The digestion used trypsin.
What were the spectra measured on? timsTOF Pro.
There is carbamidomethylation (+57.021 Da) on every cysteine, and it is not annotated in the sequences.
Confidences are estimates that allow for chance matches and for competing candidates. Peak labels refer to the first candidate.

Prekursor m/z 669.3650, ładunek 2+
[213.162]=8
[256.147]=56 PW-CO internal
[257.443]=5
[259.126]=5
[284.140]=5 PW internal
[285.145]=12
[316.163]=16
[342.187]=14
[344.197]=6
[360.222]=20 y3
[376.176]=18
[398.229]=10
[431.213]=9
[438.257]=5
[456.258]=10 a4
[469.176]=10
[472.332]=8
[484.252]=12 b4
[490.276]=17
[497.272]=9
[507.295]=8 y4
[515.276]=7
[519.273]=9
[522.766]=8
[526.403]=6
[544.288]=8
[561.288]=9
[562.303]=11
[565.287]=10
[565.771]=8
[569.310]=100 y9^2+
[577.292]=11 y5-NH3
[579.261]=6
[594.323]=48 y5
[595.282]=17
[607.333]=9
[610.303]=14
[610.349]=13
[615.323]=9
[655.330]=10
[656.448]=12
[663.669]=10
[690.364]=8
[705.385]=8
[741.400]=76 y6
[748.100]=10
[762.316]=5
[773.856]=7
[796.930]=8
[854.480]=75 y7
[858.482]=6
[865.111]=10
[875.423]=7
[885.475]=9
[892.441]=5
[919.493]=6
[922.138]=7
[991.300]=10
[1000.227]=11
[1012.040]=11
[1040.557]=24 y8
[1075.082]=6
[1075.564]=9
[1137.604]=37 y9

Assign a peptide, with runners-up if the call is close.
SLPWLFSFNVK, 99%